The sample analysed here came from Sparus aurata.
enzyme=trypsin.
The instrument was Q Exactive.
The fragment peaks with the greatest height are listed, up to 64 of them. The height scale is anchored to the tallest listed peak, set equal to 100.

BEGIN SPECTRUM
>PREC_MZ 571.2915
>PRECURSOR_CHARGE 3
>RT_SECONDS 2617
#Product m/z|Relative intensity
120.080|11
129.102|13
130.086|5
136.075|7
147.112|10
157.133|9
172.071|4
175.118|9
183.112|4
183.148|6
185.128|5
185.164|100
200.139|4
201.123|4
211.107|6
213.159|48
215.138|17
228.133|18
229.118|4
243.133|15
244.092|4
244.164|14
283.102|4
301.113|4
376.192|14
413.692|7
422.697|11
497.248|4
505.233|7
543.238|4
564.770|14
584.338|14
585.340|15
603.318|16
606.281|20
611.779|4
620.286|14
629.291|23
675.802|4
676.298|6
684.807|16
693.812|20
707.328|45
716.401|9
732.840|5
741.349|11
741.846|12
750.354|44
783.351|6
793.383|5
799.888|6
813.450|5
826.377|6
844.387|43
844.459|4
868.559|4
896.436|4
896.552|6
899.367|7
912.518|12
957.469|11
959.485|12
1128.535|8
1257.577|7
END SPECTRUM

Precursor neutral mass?
Neutral mass: 1710.853 Da; formula: (m/z − 1.00728) × 3.

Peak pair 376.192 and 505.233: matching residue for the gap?
Observed 129.041, residue mass 129.043, matched to glutamate (E).

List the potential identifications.
IVLEEGNLHTTEGSGR
Match confidence: 99%

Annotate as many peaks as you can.
185.164 → a2+
213.159 → b2+
707.328 → y7+
750.354 → y14++
844.387 → y8+
629.291 → y12++
693.812 → y13++
606.281 → y6+
228.133 → internal-NL
215.138 → internal-LE-CO
684.807 → y13-H2O++
243.133 → internal-LE
620.286 → y12-H2O++
376.192 → y4+
564.770 → y11++
741.846 → y14-NH3++
422.697 → y8++
957.469 → y9+
741.349 → y14-H2O++
175.118 → y1+
1128.535 → y11+
413.692 → y8-H2O++
505.233 → y5+
1257.577 → y12+
799.888 → y15++
826.377 → y8-H2O+
301.113 → internal-EGN
283.102 → internal-EGN-H2O
172.071 → internal-GN
200.139 → internal-NL-CO

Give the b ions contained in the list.
b2.

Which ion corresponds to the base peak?
What appears at m/z 185.164 is a2+, namely the first 2 residues (IV), charge 1+, minus CO.

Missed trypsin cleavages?
None present.